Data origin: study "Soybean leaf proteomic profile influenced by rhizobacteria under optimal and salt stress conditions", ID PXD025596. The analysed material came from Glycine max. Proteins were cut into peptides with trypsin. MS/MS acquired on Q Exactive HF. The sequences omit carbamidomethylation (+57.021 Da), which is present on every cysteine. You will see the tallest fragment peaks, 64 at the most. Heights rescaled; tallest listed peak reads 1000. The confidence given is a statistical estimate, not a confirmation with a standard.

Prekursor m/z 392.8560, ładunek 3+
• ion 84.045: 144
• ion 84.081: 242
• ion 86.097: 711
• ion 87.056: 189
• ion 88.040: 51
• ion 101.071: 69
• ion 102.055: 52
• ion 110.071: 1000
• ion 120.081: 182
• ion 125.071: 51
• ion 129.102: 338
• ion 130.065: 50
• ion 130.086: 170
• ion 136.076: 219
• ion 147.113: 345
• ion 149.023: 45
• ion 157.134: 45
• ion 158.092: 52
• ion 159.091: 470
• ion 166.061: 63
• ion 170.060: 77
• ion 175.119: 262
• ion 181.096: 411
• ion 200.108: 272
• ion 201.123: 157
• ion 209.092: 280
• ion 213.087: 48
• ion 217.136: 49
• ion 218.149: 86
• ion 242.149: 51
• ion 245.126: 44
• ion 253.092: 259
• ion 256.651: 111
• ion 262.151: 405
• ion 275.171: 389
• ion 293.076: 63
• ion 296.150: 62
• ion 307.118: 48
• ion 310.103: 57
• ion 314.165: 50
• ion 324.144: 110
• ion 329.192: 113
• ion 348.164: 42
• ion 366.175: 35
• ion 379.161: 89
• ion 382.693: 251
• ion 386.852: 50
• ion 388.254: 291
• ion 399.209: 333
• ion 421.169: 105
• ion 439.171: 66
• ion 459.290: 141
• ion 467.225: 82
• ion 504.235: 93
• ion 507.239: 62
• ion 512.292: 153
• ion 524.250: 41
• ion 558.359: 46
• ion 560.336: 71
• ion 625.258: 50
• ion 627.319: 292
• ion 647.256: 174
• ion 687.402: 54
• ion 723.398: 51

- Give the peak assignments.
  84.05 Imm-E-H2O | 86.10 Imm-L/I | 88.04 Imm-D | 102.06 a1 | 110.07 Imm-H | 158.09 y1-NH3 | 159.09 Imm-W | 175.12 y1 | 200.11 y3++ | 209.09 b2-H2O | 245.13 y2-NH3 | 253.09 HD internal | 256.65 y4++ | 262.15 y2 | 296.15 WH-CO internal | 314.17 y5++ | 324.14 WH internal | 366.18 HDI internal | 382.69 y6++ | 386.85 precursor-H2O+++ | 399.21 y3 | 439.17 WHD internal | 512.29 y4 | 627.32 y5 | 647.26 b5-H2O

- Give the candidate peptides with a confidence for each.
  EPWHDIHSR
Estimated probability: 0.99
Could also be: none found